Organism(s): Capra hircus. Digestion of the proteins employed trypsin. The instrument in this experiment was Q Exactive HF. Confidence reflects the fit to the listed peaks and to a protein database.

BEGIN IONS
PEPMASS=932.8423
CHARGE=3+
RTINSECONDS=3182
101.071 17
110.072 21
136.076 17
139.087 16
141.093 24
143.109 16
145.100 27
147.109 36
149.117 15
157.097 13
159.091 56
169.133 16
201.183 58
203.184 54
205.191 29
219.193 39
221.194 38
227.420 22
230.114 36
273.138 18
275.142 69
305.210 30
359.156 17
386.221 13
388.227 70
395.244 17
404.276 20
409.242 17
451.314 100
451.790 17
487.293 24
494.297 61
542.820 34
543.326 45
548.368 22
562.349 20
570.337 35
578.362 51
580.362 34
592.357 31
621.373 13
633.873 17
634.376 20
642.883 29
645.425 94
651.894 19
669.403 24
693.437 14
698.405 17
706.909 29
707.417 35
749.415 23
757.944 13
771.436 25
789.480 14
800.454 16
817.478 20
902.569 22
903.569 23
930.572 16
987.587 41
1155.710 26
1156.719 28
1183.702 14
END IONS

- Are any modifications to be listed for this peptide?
  Affirmative: an iTRAQ 8-plex tag on the N-terminus and an iTRAQ 8-plex tag on K18.

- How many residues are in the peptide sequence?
  Residues: 18.

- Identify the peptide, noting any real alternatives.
  - (+304.21)-VREQLGPVTQEFWDNLEK(+304.21) (0.99)

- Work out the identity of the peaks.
  imm(Q) (101.071), imm(W) (159.091), tag ion (305.210), internal-TQE (359.156), y4-H2O^2 (395.244), b1 (404.276), b4^2 (409.242), y1 (451.314), b6^2 (494.297), b7^2 (542.820), b7^2+i (543.326), y2-H2O (562.349), y2 (580.362), b8^2 (592.357), b9-H2O^2 (633.873), b9-NH3^2 (634.376), b9^2 (642.883), y3 (693.437), b10-NH3^2 (698.405), b10^2 (706.909), b11^2 (771.436), y4-H2O (789.480), b4-NH3 (800.454), b4 (817.478), a5 (902.569), a5+i (903.569), b5 (930.572), b6 (987.587), a8 (1155.710), a8+i (1156.719), b8 (1183.702)

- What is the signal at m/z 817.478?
  m/z 817.478, ion b4, the first 4 residues (VREQ), charge 1+.

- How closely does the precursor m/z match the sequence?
  Referenced to the computed m/z of 932.8429, the error is -0.6 ppm.

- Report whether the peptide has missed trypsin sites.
  1: after R2.